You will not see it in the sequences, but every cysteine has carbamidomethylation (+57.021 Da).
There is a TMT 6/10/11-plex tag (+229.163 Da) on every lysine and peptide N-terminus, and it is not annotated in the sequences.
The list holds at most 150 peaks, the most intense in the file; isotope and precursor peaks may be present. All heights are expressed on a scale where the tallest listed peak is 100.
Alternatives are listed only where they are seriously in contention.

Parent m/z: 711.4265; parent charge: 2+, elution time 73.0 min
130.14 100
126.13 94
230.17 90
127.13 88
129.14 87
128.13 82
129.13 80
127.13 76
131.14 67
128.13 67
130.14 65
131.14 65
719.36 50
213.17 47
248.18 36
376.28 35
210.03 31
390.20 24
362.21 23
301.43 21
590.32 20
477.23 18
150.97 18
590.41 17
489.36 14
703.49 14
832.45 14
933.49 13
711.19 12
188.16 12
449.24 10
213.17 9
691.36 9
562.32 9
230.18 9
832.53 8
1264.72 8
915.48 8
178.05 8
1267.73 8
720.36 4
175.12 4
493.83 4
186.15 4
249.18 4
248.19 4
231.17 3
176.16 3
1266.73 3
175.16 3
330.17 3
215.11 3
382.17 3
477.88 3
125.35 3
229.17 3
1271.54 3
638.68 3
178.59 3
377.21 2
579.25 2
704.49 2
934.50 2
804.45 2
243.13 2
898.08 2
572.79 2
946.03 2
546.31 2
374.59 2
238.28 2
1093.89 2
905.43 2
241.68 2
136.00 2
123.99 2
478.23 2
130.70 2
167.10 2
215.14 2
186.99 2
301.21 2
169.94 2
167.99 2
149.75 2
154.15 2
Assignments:
tag reporter: 130.14
tag reporter: 126.13
tag ion: 230.17
tag reporter: 127.13
tag reporter: 129.14
tag reporter: 128.13
tag reporter: 129.13
tag reporter: 127.13
tag reporter: 131.14
tag reporter: 128.13
tag reporter: 130.14
tag reporter: 131.14
b4: 719.36
y1: 376.28
b1: 390.20
a1: 362.21
b3: 590.32
b2: 477.23
y3: 590.41
y2: 489.36
y4: 703.49
b5: 832.45
b6: 933.49
a2: 449.24
a4: 691.36
a3: 562.32
y5: 832.53
b6-H2O: 915.48
b4 isotope: 720.36
tag ion isotope: 231.17
SLE internal: 330.17
y4 isotope: 704.49
b6 isotope: 934.50
a5: 804.45
LE internal: 243.13
b2 isotope: 478.23
IT internal: 215.14
Shortlist:
#1 CSLEITLK	99%
Mods: only the fixed ones; Molecular formula: C57[13C]8H114N12[15N]2O18S; Explained intensity: 80%; Bond coverage: 7 of 7; From protein: RB1-inducible coiled-coil protein 1 (Rb1cc1, Q9ESK9); Residues: 852-859; Observed mass: 1420.838 Da; Residues whose order the peaks leave open: none

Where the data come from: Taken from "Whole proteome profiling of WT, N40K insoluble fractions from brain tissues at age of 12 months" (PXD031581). In terms of species, the sample is from Mus musculus. Recorded for this sample: run type: fraction series; material: hippocampus; time: 12 months of age; extract: RIPA-insoluble fraction (8 M urea, 2% SDS); tmt mix: wild type and N40K transgenic; fraction: 15. Protease used: trypsin. Mass spectrometer: Q Exactive HF. Fragmentation method: HCD.